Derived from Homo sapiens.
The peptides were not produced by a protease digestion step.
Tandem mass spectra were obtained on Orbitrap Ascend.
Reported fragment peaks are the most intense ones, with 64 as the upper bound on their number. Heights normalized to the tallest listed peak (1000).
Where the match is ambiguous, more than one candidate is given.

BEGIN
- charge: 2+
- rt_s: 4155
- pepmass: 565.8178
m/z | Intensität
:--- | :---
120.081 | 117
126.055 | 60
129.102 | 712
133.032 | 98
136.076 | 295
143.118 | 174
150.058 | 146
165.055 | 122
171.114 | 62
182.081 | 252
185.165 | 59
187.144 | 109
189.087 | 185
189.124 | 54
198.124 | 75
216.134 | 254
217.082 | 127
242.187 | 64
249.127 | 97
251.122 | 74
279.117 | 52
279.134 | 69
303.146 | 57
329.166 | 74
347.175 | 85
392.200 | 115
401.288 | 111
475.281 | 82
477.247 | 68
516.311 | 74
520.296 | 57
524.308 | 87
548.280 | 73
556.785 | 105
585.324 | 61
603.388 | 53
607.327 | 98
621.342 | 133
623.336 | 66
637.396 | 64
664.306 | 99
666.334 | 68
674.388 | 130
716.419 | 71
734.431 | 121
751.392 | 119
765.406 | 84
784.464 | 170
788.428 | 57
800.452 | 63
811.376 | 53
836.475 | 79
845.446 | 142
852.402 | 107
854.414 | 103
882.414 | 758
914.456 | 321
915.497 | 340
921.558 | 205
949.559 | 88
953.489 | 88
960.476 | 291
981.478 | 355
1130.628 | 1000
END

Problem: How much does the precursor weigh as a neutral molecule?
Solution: M = (m/z − 1.00728) × 2 = 1129.621 Da.

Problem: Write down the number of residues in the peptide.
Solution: Residues: 9.

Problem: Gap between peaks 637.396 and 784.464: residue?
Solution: The two peaks differ by 147.068; this matches phenylalanine (F), residue mass 147.068.

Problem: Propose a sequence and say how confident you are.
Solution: SKMFLKTIY
Match confidence: high, 99%

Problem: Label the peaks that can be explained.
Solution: 182.081 [y1]; 524.308 [y4]; 637.396 [y5]; 784.464 [y6]; 915.497 [y7]; 216.134 [b2]; 347.175 [b3]; 607.327 [b5]; 836.475 [b7]; 949.559 [b8]; 475.281 [b8(2+)]; 198.124 [b2-H2O]; 329.166 [b3-H2O]; 921.558 [a8]; 1130.628 [parent]; 392.200 [int. MFL]; 520.296 [int. KMFL]; 120.081 [immonium F]; 136.076 [immonium Y]
Probable co-eluting peptide: SEYQRFAVM [z=2] - 150.058 [y1]; 217.082 [b2]; 249.127 [y2]; 623.336 [y5]; 664.306 [b5]; 751.392 [y6]; 811.376 [b6]; 882.414 [b7]; 914.456 [y7]; 981.478 [b8]